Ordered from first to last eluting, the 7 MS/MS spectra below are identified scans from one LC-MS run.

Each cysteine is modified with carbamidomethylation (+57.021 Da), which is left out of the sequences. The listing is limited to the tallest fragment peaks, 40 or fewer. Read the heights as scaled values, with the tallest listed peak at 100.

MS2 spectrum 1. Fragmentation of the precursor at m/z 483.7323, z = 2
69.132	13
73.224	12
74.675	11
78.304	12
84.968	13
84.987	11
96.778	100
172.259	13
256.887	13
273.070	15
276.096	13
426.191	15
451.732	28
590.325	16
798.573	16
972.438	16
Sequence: M(+15.99)GATDQLSK, probability 0.90
Elemental formula: C38H67N11O16S
Matched peaks: 590.325 [y5] | 276.096 [b3] | 451.732 [p-CH4SO++]

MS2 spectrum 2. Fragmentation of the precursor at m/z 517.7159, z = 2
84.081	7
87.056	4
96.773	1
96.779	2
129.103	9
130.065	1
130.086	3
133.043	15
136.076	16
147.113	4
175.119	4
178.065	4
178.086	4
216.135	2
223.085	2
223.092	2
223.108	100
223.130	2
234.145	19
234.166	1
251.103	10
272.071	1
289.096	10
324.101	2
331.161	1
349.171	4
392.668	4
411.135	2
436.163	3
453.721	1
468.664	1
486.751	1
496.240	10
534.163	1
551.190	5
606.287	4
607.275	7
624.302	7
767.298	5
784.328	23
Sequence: SYCQFDSK, probability 0.99
Elemental formula: C44H63N11O16S
Matched peaks: 147.113 [y1] | 234.145 [y2] | 349.171 [y3] | 496.240 [y4] | 624.302 [y5] | 784.328 [y6] | 392.668 [y6++] | 251.103 [b2] | 411.135 [b3] | 129.103 [y1-H2O] | 130.086 [y1-NH3] | 216.135 [y2-H2O] | 331.161 [y3-H2O] | 606.287 [y5-H2O] | 607.275 [y5-NH3] | 767.298 [y6-NH3] | 223.108 [a2] | 289.096 [int. CQ] | 324.101 [int. YC] | 436.163 [int. CQF] | 551.190 [int. CQFD] | 84.081 [K-NH3 immonium] | 133.043 [C(cam) immonium] | 136.076 [Y immonium]

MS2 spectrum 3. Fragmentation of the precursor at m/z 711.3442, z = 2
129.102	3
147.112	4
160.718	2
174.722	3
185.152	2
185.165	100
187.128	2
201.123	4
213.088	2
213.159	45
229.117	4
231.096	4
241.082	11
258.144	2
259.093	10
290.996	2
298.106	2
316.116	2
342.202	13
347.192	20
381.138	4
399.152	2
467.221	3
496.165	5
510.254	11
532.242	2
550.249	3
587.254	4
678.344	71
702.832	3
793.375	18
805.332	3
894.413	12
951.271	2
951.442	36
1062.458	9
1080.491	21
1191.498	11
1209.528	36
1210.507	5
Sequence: LVEEGTDPAYAEK, probability 0.99
Elemental formula: C62H96N14O24
Matched peaks: 147.112 [y1] | 347.192 [y3] | 510.254 [y4] | 678.344 [y6] | 793.375 [y7] | 894.413 [y8] | 951.442 [y9] | 1080.491 [y10] | 1209.528 [y11] | 213.159 [b2] | 342.202 [b3] | 129.102 [y1-H2O] | 258.144 [y2-H2O] | 467.221 [y9-H2O++] | 185.165 [a2] | 702.832 [p-NH3++] | 201.123 [int. VE-CO] | 213.088 [int. DP] | 229.117 [int. VE] | 231.096 [int. EE-CO] | 241.082 [int. EE-H2O] | 259.093 [int. EE] | 298.106 [int. EEG-H2O] | 316.116 [int. EEG] | 532.242 [int. PAYAE]

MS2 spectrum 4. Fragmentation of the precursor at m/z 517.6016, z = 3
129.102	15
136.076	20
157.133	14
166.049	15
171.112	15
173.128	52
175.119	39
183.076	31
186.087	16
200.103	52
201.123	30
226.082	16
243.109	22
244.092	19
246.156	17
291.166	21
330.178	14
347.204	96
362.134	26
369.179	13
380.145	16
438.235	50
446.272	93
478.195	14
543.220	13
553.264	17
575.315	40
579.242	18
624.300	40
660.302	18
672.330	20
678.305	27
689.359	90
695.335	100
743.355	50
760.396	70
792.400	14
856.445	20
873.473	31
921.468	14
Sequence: AQYDTVLANEVTAR, probability 0.90
Elemental formula: C66H107N19O24
Matched peaks: 175.119 [y1] | 246.156 [y2] | 347.204 [y3] | 446.272 [y4] | 575.315 [y5] | 689.359 [y6] | 760.396 [y7] | 873.473 [y8] | 200.103 [b2] | 478.195 [b4] | 579.242 [b5] | 678.305 [b6] | 330.178 [y3-NH3] | 672.330 [y6-NH3] | 856.445 [y8-NH3] | 183.076 [b2-NH3] | 660.302 [b6-H2O] | 186.087 [int. AN] | 226.082 [int. NE-H2O] | 244.092 [int. NE] | 362.134 [int. YDT-H2O] | 380.145 [int. YDT] | 136.076 [Y immonium]
Apparently also in the isolation window: SLNQANDIAADFGSK/3 at m/z 517.59, with 201.123 [b2] | 291.166 [y3] | 438.235 [y4] | 553.264 [y5] | 624.300 [y6] | 695.335 [y7]

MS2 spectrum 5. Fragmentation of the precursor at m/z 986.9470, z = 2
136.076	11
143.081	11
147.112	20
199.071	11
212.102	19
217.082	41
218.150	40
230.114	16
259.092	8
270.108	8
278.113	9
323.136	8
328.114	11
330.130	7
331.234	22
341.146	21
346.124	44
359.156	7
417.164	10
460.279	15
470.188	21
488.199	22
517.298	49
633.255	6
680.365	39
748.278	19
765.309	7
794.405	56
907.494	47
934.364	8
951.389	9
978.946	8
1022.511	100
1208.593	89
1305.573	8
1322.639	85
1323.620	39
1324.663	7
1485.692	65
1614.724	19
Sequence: AASEEYNWDLNYGEIAK, probability 0.99
Elemental formula: C88H125N21O31
Matched peaks: 147.112 [y1] | 218.150 [y2] | 331.234 [y3] | 460.279 [y4] | 517.298 [y5] | 680.365 [y6] | 794.405 [y7] | 907.494 [y8] | 1022.511 [y9] | 1208.593 [y10] | 1322.639 [y11] | 1485.692 [y12] | 1614.724 [y13] | 143.081 [b2] | 230.114 [b3] | 359.156 [b4] | 488.199 [b5] | 765.309 [b7] | 951.389 [b8] | 212.102 [b3-H2O] | 341.146 [b4-H2O] | 470.188 [b5-H2O] | 633.255 [b6-H2O] | 748.278 [b7-NH3] | 934.364 [b8-NH3] | 199.071 [int. SE-H2O] | 217.082 [int. SE] | 259.092 [int. EE] | 278.113 [int. YN] | 328.114 [int. SEE-H2O] | 346.124 [int. SEE] | 417.164 [int. ASEE] | 136.076 [Y immonium]

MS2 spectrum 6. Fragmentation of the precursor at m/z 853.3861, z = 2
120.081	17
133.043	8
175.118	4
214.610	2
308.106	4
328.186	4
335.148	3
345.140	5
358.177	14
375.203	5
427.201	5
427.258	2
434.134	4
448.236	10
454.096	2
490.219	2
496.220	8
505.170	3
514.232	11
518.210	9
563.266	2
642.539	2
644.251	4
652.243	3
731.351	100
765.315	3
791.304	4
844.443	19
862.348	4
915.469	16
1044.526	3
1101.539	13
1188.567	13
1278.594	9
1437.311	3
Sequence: (-17.03)-QVFCSGEALPADLCR, probability 0.99
Elemental formula: C72H112N20O24S2
Matched peaks: 175.118 [y1] | 335.148 [y2] | 448.236 [y3] | 563.266 [y4] | 731.351 [y6] | 844.443 [y7] | 915.469 [y8] | 1044.526 [y9] | 1101.539 [y10] | 1188.567 [y11] | 358.177 [b3] | 518.210 [b4] | 791.304 [b7] | 862.348 [b8] | 644.251 [b6-H2O] | 308.106 [int. FC] | 345.140 [int. SGEA] | 434.134 [int. CSGE] | 120.081 [F immonium] | 133.043 [C(cam) immonium]

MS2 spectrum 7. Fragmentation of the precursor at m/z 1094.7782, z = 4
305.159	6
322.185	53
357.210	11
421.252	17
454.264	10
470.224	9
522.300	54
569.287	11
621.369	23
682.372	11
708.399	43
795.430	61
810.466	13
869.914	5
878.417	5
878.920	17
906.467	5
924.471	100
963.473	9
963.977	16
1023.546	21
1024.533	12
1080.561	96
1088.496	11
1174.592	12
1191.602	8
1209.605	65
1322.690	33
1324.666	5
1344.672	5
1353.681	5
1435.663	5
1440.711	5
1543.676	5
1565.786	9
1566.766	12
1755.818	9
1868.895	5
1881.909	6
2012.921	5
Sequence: IVGSPDLKPETSESWELGLYYMGEEGWLEGVESSVTVFR, probability 0.99
Elemental formula: C198H295N45O65S
Matched peaks: 322.185 [y2] | 421.252 [y3] | 522.300 [y4] | 621.369 [y5] | 708.399 [y6] | 795.430 [y7] | 924.471 [y8] | 1023.546 [y9] | 1080.561 [y10] | 1209.605 [y11] | 1322.690 [y12] | 1565.786 [y14] | 357.210 [b4] | 454.264 [b5] | 569.287 [b6] | 682.372 [b7] | 810.466 [b8] | 1353.681 [b13] | 1440.711 [b14] | 1755.818 [b16] | 878.417 [b16++] | 963.473 [b18++] | 305.159 [y2-NH3] | 906.467 [y8-H2O] | 1191.602 [y11-H2O] | 869.914 [b16-NH3++] | 963.977 [b18++ M+1]

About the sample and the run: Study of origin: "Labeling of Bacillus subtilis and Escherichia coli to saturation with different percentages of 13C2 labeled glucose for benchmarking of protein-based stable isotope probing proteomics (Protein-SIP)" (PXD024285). The study's record names Escherichia coli and Bacillus subtilis subsp. subtilis 6051-HGW. Cell pellets lysed in SDS/DTT buffer at 95 °C, FASP tryptic digestion; 400-800 ng peptides on C18 precolumn and 50 cm PepMap C18 column, 140 min gradient, Q Exactive Plus, MS1 resolution 70,000, data-dependent MS/MS. The sample: strain: K12; material: cells; medium: M9 minimal medium with glucose; treatment: glucose-2-13C labeling; dose: 0% 13C2 glucose (natural abundance). Protein digestion was performed with trypsin. Fragmentation was carried out by HCD, with Q Exactive Plus as the instrument.